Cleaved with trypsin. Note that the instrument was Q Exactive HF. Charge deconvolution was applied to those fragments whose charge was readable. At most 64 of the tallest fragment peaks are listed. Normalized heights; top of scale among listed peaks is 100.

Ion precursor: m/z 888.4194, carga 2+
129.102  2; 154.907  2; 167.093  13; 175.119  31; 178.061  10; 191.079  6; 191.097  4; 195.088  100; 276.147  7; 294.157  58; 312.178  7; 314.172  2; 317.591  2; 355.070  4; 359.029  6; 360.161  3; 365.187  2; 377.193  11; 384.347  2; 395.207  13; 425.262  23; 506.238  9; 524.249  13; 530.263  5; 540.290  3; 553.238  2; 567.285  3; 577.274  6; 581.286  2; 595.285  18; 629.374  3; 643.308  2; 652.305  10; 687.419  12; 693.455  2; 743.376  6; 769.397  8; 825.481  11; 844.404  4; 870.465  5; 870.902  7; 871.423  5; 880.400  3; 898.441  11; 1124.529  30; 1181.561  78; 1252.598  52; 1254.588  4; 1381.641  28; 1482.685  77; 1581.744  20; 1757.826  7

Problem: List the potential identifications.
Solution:
  GHVTEAGPEESAADLHR [99%]

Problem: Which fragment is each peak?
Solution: 175.12 is y(1); 312.18 is y(2); 425.26 is y(3); 540.29 is y(4); 769.40 is y(7); 898.44 is y(8); 1124.53 is y(10); 1181.56 is y(11); 1252.60 is y(12); 1381.64 is y(13); 1482.69 is y(14); 1581.74 is y(15); 195.09 is b(2); 294.16 is b(3); 395.21 is b(4); 524.25 is b(5); 595.29 is b(6); 652.31 is b(7); 276.15 is b(3)-18; 377.19 is b(4)-18; 506.24 is b(5)-18; 577.27 is b(6)-18; 167.09 is a(2)

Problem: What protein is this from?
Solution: Pyridoxine/pyridoxamine 5'-phosphate oxidase (pdxH2, A0ABY3Z3U2), residues 132 to 148.

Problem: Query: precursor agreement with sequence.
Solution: Compared with the calculated m/z (888.4190), the error amounts to +0.5 ppm.

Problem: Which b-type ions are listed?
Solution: b2, b3, b4, b5, b6 and b7.